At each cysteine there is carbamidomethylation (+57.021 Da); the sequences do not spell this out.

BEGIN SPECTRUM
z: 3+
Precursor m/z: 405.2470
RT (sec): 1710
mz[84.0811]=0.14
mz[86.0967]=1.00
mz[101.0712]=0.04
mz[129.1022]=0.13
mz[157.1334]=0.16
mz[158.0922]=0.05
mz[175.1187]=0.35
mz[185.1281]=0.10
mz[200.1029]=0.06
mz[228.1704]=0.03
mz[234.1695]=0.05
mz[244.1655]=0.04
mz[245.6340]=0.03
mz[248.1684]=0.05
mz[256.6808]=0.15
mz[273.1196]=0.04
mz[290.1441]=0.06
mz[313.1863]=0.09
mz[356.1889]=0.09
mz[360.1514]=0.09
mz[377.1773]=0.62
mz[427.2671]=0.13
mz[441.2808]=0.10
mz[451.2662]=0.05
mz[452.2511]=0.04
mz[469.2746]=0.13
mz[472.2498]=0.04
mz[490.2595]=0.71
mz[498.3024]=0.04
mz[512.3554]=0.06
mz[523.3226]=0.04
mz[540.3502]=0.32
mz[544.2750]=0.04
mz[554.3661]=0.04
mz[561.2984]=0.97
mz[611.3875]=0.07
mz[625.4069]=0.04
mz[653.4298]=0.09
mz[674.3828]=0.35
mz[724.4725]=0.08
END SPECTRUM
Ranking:
1. VKQAILALSDR (98%)
Modifications: none | Calculated mass: 1212.7190 Da | Explained intensity: 87% | Backbone bonds with an ion: 8 of 10 | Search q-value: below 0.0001 | Protein: cysteine--tRNA ligase (SMACR_03362, A0A8S8ZV43) | Location: 717-727 | Species: Sordaria macrospora | Precursor neutral mass: 1212.719 Da | Stretches of unproven order: V1-K2, Q3-A4
Peaks accounted for: y1 = 175.1187; y2 = 290.1441; y3 = 377.1773; y4 = 490.2595; y4(2+) = 245.6340; y5 = 561.2984; y6 = 674.3828; b2 = 228.1704; b4 = 427.2671; b5 = 540.3502; b6 = 653.4298; b7 = 724.4725; y1-NH3 = 158.0922; y2-NH3 = 273.1196; y3-NH3 = 360.1514; y4-H2O = 472.2498; y5-NH3 = 544.2750; b5-NH3 = 523.3226; a5 = 512.3554; internal-AI-CO = 157.1334; internal-AI = 185.1281; internal-QA = 200.1029; internal-QAI = 313.1863; internal-KQAI = 441.2808; imm(K-NH3) = 84.0811; imm(L/I) = 86.0967; imm(Q) = 101.0712

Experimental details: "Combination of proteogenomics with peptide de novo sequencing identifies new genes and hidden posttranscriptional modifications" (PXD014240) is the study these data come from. The sample originates from Sordaria macrospora. The sample: strain: R19027 (wild type); genotype: wild type; genome: PRJNA391581; material: mycelium; time: 7 days; medium: BMM liquid medium; method: trypsin digestion, pH 8. The proteins underwent trypsin digestion.